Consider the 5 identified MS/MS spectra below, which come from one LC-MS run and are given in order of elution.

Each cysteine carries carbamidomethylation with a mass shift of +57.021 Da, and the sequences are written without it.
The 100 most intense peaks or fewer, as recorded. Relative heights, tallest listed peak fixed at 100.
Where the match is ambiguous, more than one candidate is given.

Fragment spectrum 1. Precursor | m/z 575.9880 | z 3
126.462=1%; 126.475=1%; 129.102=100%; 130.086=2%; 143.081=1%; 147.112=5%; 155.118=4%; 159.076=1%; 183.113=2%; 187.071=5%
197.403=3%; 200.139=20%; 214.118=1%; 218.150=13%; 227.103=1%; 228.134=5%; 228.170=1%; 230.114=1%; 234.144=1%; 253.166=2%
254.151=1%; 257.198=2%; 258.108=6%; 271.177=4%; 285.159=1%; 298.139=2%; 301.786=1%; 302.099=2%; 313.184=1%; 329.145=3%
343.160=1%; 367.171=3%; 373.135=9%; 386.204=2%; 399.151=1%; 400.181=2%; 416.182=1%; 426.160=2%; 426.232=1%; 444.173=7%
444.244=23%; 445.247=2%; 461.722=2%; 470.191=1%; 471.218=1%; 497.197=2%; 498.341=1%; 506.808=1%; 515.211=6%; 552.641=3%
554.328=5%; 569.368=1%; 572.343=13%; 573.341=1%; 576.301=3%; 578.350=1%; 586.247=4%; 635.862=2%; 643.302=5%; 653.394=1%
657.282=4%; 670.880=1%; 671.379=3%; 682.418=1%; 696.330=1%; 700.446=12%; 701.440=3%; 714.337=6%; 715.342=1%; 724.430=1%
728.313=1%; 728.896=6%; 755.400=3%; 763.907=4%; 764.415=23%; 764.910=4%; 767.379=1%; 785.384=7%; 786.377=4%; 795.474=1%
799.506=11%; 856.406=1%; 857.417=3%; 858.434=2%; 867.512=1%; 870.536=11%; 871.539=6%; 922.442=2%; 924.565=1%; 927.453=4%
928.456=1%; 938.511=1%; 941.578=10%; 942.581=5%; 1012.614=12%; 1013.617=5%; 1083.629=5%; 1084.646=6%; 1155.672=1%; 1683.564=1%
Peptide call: AKADADAAAAAVKKPEAK (confidence 99%)
Fragment annotation: 147.112 y1, 218.150 y2, 444.244 y4, 572.343 y5, 700.446 y6, 799.506 y7, 870.536 y8, 941.578 y9, 1012.614 y10, 506.808 y10^2, 670.880 y14^2, 763.907 y16^2, 200.139 b2, 271.177 b3, 386.204 b4, 643.302 b7, 714.337 b8, 785.384 b9, 856.406 b10, 927.453 b11, 129.102 y1-H2O, 130.086 y1-NH3, 426.232 y4-H2O, 554.328 y5-H2O, 682.418 y6-H2O, 924.565 y9-NH3, 755.400 y16-NH3^2, 183.113 b2-NH3, 253.166 b3-H2O, 254.151 b3-NH3, 696.330 b8-H2O, 767.379 b9-H2O, 143.081 internal AA, 159.076 internal AD-CO, 187.071 internal AD, 214.118 internal AAA, 227.103 internal PE, 228.170 internal VK, 257.198 internal KK, 258.108 internal ADA, 298.139 internal PEA, 302.099 internal DAD, 313.184 internal AAAV, 329.145 internal ADAA, 373.135 internal ADAD, 445.247 y4 isotope, 715.342 b8 isotope, 871.539 y8 isotope, 928.456 b11 isotope, 942.581 y9 isotope, 1013.617 y10 isotope

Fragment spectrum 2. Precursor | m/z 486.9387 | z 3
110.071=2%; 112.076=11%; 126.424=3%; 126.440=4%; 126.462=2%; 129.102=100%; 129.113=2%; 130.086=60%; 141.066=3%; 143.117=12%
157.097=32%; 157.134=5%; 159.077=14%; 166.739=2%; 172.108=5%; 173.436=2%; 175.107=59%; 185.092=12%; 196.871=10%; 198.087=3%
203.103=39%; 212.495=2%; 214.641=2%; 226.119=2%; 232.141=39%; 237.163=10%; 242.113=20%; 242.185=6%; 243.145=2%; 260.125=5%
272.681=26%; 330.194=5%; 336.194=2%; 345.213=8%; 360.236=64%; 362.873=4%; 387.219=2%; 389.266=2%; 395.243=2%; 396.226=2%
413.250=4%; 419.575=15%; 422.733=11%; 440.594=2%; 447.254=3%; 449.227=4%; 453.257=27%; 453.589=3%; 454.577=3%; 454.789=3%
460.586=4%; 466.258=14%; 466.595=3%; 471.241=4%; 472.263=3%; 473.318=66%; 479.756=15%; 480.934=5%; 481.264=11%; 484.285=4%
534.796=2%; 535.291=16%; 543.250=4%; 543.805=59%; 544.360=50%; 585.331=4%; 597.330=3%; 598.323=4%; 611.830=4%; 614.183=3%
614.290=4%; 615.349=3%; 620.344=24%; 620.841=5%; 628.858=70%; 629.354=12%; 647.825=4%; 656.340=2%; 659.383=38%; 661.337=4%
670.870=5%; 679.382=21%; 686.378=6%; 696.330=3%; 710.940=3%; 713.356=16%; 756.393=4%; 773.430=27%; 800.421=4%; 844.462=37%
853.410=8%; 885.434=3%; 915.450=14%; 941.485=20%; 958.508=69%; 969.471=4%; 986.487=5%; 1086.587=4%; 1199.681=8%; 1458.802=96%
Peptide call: TTGLKNANDALKGR (confidence 99%)
Fragment annotation: 232.141 y2, 360.236 y3, 473.318 y4, 237.163 y4^2, 544.360 y5, 272.681 y5^2, 659.383 y6, 330.194 y6^2, 773.430 y7, 387.219 y7^2, 844.462 y8, 422.733 y8^2, 958.508 y9, 479.756 y9^2, 1086.587 y10, 543.805 y10^2, 1199.681 y11, 628.858 y12^2, 419.575 y12^3, 679.382 y13^2, 453.257 y13^3, 203.103 b2, 260.125 b3, 615.349 b6, 686.378 b7, 800.421 b8, 915.450 b9, 986.487 b10, 172.108 y3-NH3^2, 756.393 y7-NH3, 941.485 y9-NH3, 471.241 y9-NH3^2, 534.796 y10-H2O^2, 535.291 y10-NH3^2, 620.344 y12-NH3^2, 670.870 y13-NH3^2, 185.092 b2-H2O, 242.113 b3-H2O, 597.330 b6-H2O, 598.323 b6-NH3, 449.227 b9-H2O^2, 969.471 b10-NH3, 175.107 a2, 480.934 prec-H2O^3, 481.264 prec-NH3^3, 1458.802 prec, 141.066 internal TG-H2O, 159.077 internal TG, 242.185 internal LK, 243.145 internal KN, 413.250 internal GLKN, 129.113 immonium R, 453.589 y13^3 isotope, 620.841 y12-NH3^2 isotope, 629.354 y12^2 isotope

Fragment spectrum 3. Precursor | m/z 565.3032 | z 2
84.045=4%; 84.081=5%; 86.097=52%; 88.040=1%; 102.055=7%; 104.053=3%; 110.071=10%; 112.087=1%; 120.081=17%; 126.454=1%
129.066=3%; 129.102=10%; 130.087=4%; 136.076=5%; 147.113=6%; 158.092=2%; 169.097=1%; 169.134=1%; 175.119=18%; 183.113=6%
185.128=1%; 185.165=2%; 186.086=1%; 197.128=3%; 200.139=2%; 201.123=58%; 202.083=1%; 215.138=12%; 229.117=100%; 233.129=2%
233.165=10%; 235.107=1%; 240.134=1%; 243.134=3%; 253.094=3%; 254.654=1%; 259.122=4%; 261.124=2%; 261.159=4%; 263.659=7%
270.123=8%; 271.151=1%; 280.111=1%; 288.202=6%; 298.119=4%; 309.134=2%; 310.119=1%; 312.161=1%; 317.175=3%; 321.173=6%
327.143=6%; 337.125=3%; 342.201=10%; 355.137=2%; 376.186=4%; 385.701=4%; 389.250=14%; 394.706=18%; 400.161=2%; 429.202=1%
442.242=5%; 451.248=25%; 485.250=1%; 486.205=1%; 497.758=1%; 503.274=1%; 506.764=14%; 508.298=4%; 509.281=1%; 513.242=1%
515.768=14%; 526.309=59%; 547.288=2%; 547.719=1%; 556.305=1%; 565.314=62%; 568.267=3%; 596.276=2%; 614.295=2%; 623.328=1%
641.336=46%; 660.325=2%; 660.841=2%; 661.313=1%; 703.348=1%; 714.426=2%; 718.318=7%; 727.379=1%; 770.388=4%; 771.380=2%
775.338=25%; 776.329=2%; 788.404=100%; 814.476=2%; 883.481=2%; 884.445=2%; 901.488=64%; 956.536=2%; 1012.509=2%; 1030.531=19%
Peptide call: VEIFDHTIR (confidence 99%)
Fragment annotation: 175.119 y1, 288.202 y2, 389.250 y3, 526.309 y4, 263.659 y4^2, 641.336 y5, 321.173 y5^2, 788.404 y6, 394.706 y6^2, 901.488 y7, 451.248 y7^2, 1030.531 y8, 515.768 y8^2, 229.117 b2, 342.201 b3, 158.092 y1-NH3, 508.298 y4-H2O, 509.281 y4-NH3, 254.654 y4-H2O^2, 623.328 y5-H2O, 770.388 y6-H2O, 771.380 y6-NH3, 385.701 y6-H2O^2, 883.481 y7-H2O, 442.242 y7-H2O^2, 506.764 y8-H2O^2, 201.123 a2, 197.128 internal TI-H2O, 215.138 internal TI, 233.165 internal IF-CO, 243.134 internal EI, 253.094 internal DH, 261.159 internal IF, 376.186 internal IFD, 400.161 internal FDH, 513.242 internal IFDH, 84.045 immonium E-H2O, 86.097 immonium L/I, 88.040 immonium D, 102.055 immonium E, 110.071 immonium H, 112.087 immonium R-NH3, 120.081 immonium F

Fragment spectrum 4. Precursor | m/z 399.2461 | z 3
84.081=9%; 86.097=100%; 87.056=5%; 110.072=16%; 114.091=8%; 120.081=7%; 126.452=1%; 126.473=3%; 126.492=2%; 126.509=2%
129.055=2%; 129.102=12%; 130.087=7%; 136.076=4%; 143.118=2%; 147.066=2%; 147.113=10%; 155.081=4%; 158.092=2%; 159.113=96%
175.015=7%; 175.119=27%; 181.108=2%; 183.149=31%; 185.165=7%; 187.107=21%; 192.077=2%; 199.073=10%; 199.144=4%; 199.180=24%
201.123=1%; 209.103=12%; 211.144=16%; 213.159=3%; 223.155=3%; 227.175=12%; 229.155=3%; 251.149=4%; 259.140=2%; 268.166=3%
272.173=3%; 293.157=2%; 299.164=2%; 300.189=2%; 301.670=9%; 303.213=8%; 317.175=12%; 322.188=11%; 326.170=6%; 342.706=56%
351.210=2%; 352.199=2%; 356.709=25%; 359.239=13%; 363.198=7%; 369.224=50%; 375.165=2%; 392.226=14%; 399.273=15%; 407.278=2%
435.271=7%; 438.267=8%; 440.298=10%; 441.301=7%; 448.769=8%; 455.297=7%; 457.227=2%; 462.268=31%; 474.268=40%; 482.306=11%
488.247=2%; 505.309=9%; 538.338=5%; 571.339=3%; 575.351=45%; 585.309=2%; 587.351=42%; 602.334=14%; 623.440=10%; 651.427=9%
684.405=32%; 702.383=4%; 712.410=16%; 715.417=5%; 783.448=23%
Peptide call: SVLLAHIVSTR (confidence 90%)
Fragment annotation: 175.119 y1, 363.198 y3, 462.268 y4, 575.351 y5, 712.410 y6, 356.709 y6^2, 783.448 y7, 392.226 y7^2, 448.769 y8^2, 505.309 y9^2, 187.107 b2, 300.189 b3, 158.092 y1-NH3, 259.140 y2-NH3, 159.113 a2, 181.108 internal AH-CO, 185.165 internal VL-CO, 199.180 internal LL-CO, 209.103 internal AH, 213.159 internal VL, 223.155 internal HI-CO, 227.175 internal LL, 251.149 internal HI, 322.188 internal LAH, 435.271 internal LLAH, 86.097 immonium L/I, 110.072 immonium H
Looks chimeric with: KVLNM(+15.99)LLPPR, 3+, precursor 399.58. Ions: 272.173 y2, 369.224 y3, 455.297 b4, 482.306 y4, 602.334 b5, 715.417 b6

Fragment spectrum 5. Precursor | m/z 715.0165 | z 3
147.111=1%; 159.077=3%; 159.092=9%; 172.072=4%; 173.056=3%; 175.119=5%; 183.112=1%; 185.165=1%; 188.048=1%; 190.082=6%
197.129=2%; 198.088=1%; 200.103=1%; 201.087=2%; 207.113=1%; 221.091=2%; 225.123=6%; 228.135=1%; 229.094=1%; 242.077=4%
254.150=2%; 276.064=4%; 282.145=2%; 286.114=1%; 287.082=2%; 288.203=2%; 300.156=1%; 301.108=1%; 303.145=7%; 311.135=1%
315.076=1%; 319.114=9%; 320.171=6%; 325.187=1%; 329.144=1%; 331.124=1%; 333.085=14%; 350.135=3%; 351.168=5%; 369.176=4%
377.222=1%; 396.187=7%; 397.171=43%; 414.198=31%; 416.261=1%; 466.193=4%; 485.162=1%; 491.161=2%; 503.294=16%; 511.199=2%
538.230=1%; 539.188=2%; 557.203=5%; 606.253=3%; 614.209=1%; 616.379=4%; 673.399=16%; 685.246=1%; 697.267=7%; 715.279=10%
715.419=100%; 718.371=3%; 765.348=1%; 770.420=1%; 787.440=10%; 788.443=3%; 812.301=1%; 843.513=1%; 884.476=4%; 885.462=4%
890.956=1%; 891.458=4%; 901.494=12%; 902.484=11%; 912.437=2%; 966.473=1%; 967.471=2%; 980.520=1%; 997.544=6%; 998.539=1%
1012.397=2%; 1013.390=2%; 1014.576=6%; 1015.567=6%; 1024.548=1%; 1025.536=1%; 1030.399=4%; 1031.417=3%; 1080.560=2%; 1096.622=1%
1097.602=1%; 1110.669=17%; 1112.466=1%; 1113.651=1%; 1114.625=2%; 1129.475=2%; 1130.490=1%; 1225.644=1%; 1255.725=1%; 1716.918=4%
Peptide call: GSADGNEAQAEVLNNGLSQIR (confidence 99%)
Fragment annotation: 175.119 y1, 288.203 y2, 416.261 y3, 503.294 y4, 616.379 y5, 673.399 y6, 787.440 y7, 901.494 y8, 1014.576 y9, 1113.651 y10, 331.124 b4, 1030.399 b11, 1129.475 b12, 770.420 y7-NH3, 997.544 y9-NH3, 1096.622 y10-NH3, 1225.644 y11-NH3, 198.088 b3-H2O, 485.162 b6-NH3, 614.209 b7-NH3, 685.246 b8-NH3, 1012.397 b11-H2O, 1112.466 b12-NH3, 282.145 internal AEV-H2O, 286.114 internal NNG, 300.156 internal AEV, 311.135 internal EAQ-H2O, 329.144 internal EAQ, 788.443 y7 isotope, 998.539 y9-NH3 isotope

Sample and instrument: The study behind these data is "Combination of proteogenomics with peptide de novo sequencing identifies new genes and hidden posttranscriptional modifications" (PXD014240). Taxonomy: Sordaria macrospora. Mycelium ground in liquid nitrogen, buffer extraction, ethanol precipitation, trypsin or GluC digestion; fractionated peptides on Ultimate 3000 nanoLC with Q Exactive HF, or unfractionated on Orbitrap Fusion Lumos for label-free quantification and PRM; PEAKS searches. Experimental condition: strain: R19027 (wild type); genotype: wild type; genome: PRJNA391581; material: mycelium; time: 7 days; medium: BMM liquid medium; method: trypsin digestion, pH 8. Proteolytic enzyme: trypsin.